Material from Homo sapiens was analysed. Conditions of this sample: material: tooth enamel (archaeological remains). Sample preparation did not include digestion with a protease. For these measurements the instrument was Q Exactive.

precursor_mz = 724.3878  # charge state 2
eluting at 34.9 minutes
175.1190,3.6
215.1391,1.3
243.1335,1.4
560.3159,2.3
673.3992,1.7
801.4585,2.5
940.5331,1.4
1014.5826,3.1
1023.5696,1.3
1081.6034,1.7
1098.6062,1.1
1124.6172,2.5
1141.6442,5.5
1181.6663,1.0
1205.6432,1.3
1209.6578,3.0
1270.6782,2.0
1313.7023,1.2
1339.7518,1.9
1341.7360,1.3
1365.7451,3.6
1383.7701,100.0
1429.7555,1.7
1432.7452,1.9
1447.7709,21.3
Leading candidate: LETM[+15.9949]RQLGSLQR
Confidence: 90%
Elemental formula: C59H106N20O20S
Calculated monoisotopic mass: 1446.7613 Da
Precursor error: -0.2 ppm
Cleavages seen: 5 of 11
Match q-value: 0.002
From protein: Ameloblastin (AMBN, Q9NP70)
Protein positions: 44-55
Observed mass: 1446.761 Da
Order not shown by the fragments: L1-E2, T3-R5, G8-Q11
Annotation:
175.1190  y1
560.3159  y5
673.3992  y6
801.4585  y7
1205.6432  y10
243.1335  b2
940.5331  y8-NH3
1141.6442  y10-CH4SO
1081.6034  b10-CH4SO
1209.6578  b11-CH4SO
215.1391  a2
1447.7709  prec